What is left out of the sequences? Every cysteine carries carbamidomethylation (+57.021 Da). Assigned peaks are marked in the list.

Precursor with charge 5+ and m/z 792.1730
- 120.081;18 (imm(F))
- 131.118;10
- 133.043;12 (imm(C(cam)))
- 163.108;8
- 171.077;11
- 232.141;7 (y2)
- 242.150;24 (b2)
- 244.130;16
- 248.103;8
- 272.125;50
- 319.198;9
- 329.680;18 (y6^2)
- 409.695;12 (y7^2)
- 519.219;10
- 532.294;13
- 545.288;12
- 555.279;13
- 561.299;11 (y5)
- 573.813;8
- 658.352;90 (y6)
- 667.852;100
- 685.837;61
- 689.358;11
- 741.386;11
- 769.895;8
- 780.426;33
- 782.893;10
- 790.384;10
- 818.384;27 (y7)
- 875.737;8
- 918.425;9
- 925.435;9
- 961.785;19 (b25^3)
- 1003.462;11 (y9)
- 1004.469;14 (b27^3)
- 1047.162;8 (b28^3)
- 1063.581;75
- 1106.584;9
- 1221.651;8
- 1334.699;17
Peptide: LQQEATEHVTESEERFRGLEEGQAQAGQCPSLEGR
Probability: 0.60
Close rivals: none

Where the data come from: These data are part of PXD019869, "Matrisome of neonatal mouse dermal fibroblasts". Sample: Mus musculus. Sample conditions: material: extracellular matrix deposited by neonatal dermal fibroblasts; genotype: Spag17 heterozygous; extract: decellularized matrix, urea solubilized, deglycosylated, Lys-C/trypsin digest. Cleavage enzyme: trypsin. Mass spectrometer used: LTQ Orbitrap Velos.